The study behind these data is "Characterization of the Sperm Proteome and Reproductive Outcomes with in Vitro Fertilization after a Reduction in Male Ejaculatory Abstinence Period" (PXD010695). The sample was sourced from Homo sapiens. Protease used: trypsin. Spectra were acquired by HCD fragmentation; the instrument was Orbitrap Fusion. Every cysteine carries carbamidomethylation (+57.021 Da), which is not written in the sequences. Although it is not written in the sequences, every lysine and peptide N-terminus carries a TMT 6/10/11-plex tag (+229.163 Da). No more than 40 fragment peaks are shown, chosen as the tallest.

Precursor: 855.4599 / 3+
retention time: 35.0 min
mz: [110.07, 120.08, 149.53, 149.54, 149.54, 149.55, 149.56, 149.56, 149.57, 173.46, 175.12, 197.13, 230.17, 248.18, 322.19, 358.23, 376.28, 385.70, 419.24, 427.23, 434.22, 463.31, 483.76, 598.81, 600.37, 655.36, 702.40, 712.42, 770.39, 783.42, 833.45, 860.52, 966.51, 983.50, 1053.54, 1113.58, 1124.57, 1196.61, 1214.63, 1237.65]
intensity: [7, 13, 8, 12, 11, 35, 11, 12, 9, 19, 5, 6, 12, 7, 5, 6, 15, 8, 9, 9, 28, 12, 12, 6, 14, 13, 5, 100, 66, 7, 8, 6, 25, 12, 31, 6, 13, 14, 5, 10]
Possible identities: {"GAPAEDPVFTILAPEDPPVPFR": "almost certain, 99%"}
Calculated monoisotopic mass: 2563.3525 Da; Intensity explained: 55%; From protein: UPF0449 protein C19orf25 (C19orf25, Q9UFG5); Location: 29-50
Fragment assignments: 175.12 = y1, 322.19 = y2, 419.24 = y3, 712.42 = y6, 1053.54 = y9, 1124.57 = y10, 1237.65 = y11, 358.23 = b2, 655.36 = b5, 770.39 = b6, 966.51 = b8, 1113.58 = b9, 1214.63 = b10, 1196.61 = b10-H2O, 197.13 = int. PV, 120.08 = imm F, 230.17 = whole tag